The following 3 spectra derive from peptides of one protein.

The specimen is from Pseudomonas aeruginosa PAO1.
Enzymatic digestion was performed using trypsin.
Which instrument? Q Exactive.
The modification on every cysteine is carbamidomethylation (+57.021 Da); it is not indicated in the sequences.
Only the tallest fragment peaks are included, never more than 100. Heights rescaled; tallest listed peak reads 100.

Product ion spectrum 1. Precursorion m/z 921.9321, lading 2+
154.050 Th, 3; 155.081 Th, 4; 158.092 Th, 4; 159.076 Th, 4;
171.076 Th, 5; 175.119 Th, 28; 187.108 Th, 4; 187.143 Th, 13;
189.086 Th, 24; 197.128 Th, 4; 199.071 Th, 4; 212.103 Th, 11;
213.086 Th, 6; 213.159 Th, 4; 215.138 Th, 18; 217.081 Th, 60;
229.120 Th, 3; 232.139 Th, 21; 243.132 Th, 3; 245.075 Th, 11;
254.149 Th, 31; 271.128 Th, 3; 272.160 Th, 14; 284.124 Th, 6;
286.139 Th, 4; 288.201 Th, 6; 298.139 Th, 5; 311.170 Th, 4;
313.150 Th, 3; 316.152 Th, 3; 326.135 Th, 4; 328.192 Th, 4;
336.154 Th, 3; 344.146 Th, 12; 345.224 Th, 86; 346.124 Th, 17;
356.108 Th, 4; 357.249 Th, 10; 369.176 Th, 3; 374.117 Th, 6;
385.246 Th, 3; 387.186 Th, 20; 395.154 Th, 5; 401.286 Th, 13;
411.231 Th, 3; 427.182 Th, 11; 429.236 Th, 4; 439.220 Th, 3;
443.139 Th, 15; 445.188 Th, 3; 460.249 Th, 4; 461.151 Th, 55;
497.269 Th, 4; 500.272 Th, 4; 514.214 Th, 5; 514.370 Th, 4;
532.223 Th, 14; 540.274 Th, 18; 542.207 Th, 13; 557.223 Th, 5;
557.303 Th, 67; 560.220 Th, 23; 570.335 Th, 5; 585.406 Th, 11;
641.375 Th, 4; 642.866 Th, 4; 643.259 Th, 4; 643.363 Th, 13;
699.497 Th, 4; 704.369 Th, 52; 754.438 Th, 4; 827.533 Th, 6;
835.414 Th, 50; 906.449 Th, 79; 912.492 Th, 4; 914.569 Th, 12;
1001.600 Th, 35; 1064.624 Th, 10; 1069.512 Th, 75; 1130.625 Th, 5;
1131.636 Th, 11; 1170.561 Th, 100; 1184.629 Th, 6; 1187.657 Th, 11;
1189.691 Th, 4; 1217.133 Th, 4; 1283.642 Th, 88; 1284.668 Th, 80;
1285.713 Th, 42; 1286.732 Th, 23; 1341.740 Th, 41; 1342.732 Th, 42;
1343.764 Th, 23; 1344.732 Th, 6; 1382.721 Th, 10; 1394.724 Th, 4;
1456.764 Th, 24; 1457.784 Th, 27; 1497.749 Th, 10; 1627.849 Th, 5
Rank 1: SEEDVLTYAMFPDIGR [99%]
Annotation: 158.092: y(1)-NH3+, 175.119: y(1)+, 189.086: a(2)+, 199.071: b(2)-H2O+, 213.086: internal PD, 213.159: internal VL, 217.081: b(2)+, 229.120: internal DI, 232.139: y(2)+, 245.075: internal ED, 286.139: internal DIG, 326.135: internal EDV-H2O, 336.154: internal TYA, 344.146: internal EDV, 345.224: y(3)+, 346.124: b(3)+, 356.108: internal EED-H2O, 374.117: internal EED, 429.236: internal DVLT, 443.139: b(4)-H2O+, 460.249: y(4)+, 461.151: b(4)+, 532.223: a(5)+, 540.274: y(5)-NH3+, 542.207: b(5)-H2O+, 557.303: y(5)+, 560.220: b(5)+, 704.369: y(6)+, 835.414: y(7)+, 906.449: y(8)+, 1069.512: y(9)+, 1170.561: y(10)+, 1283.642: y(11)+, 1382.721: y(12)+, 1497.749: y(13)+
Further peaks fit a co-eluting peptide: ITGLDGPGESSELALLLR [z=2] - 215.138: b(2)+, 272.160: b(3)+, 288.201: y(2)+, 385.246: b(4)+, 401.286: y(3)+, 500.272: b(5)+, 514.370: y(4)+, 585.406: y(5)+, 827.533: y(7)+, 914.569: y(8)+, 1001.600: y(9)+, 1187.657: y(11)+, 1341.740: y(13)+, 1456.764: y(14)+

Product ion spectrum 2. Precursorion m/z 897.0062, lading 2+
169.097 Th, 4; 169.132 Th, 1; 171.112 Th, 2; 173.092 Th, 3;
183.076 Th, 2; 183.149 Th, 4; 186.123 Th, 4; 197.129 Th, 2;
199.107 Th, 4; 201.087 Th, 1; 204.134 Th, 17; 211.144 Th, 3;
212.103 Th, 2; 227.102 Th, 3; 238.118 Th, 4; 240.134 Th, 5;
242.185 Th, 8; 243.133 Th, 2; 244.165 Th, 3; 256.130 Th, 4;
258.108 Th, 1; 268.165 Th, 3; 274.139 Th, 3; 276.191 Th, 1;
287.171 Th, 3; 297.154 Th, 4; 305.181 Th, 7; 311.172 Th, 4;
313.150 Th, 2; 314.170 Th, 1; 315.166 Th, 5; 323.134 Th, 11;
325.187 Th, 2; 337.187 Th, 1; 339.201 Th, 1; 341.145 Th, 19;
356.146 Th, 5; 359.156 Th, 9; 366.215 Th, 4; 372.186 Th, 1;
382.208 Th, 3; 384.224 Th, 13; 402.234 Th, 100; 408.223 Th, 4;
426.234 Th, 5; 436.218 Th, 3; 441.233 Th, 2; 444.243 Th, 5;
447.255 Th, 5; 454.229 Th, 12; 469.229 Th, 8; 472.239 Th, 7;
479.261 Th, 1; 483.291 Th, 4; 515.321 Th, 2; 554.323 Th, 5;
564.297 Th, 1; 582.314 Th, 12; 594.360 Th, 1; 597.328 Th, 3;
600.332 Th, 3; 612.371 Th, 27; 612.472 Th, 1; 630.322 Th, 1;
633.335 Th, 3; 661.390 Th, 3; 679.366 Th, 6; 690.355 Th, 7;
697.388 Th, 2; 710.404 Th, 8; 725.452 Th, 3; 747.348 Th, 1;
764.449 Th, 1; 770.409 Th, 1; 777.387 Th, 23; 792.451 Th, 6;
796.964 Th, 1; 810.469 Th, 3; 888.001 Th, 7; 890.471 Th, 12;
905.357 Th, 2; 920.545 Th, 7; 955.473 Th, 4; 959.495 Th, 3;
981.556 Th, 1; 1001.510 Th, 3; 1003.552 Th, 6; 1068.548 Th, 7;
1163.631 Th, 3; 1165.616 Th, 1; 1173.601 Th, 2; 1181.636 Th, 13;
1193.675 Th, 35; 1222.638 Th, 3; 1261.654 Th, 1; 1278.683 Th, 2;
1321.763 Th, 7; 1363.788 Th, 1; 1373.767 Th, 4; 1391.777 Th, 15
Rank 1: EAGTLKPEELLPIPTGK [99%]
Annotation: 171.112: internal PT-CO, 173.092: a(2)+, 183.076: b(2)-H2O+, 183.149: internal LP-CO, 186.123: y(2)-H2O+, 199.107: internal PT, 201.087: b(2)+, 204.134: y(2)+, 211.144: internal LP, 227.102: internal PE, 238.118: internal PTG-H2O, 242.185: internal LK, 243.133: internal EL, 256.130: internal PTG, 258.108: b(3)+, 287.171: y(3)-H2O+, 305.181: y(3)+, 341.145: b(4)-H2O+, 356.146: internal PEE, 359.156: b(4)+, 384.224: y(4)-H2O+, 402.234: y(4)+, 444.243: a(5)+, 454.229: b(5)-H2O+, 469.229: b(9)-H2O++, 472.239: b(5)+, 515.321: y(5)+, 582.314: internal PEELL, 594.360: y(6)-H2O+, 600.332: b(6)+, 612.371: y(6)+, 661.390: y(12)++, 679.366: internal PEELLP, 697.388: b(7)+, 725.452: y(7)+, 796.964: y(15)++, 888.001: precursor-H2O++, 955.473: b(9)+, 1068.548: b(10)+, 1163.631: b(11)-H2O+, 1181.636: b(11)+, 1193.675: y(11)+, 1261.654: b(12)-NH3+, 1278.683: b(12)+, 1321.763: y(12)+, 1363.788: a(13)+, 1373.767: b(13)-H2O+, 1391.777: b(13)+

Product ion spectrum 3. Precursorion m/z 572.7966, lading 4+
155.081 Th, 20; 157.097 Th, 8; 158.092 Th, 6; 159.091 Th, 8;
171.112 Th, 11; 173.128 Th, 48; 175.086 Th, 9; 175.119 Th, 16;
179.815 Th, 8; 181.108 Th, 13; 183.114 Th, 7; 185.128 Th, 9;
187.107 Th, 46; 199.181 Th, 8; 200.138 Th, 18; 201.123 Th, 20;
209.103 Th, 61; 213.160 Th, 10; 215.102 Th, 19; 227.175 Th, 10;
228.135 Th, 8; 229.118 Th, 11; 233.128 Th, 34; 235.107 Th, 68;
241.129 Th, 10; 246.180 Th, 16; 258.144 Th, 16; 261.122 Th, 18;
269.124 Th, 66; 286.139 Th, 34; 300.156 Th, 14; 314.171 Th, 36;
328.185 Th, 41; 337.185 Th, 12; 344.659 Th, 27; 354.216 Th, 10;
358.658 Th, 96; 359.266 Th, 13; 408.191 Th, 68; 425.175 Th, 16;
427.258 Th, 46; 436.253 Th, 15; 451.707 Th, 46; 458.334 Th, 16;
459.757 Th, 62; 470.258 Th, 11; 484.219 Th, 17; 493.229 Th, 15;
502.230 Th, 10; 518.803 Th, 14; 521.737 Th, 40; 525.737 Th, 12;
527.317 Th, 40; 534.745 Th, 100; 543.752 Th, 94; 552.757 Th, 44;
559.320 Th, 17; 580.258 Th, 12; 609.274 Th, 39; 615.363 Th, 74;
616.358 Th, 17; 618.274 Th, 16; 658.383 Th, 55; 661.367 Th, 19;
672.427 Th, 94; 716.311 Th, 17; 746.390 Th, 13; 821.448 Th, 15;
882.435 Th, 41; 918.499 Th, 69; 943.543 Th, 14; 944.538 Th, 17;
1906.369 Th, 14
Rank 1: HASEPGHVSTTMPGNIVDVLVK [99%]
Annotation: 181.108: a(2)+, 209.103: b(2)+, 246.180: y(2)+, 269.124: internal PGN, 314.171: internal VDV, 328.185: internal IVD, 358.658: b(7)++, 359.266: y(3)+, 408.191: b(8)++, 425.175: b(4)+, 451.707: b(9)++, 458.334: y(4)+, 493.229: b(10)-H2O++, 502.230: b(10)++, 518.803: y(10)-NH3++, 527.317: y(10)++, 543.752: b(11)-H2O++, 552.757: b(11)++, 609.274: b(12)-H2O++, 618.274: b(12)++, 672.427: y(6)+, 716.311: b(7)+

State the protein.
Probable transcarboxylase subunit (PA5435, Q9HTD1).

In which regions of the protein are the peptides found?
SEEDVLTYAMFPDIGR (426-441), EAGTLKPEELLPIPTGK (448-464), HASEPGHVSTTMPGNIVDVLVK (533-554).

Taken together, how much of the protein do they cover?
Covered residues: 55/607 (9%).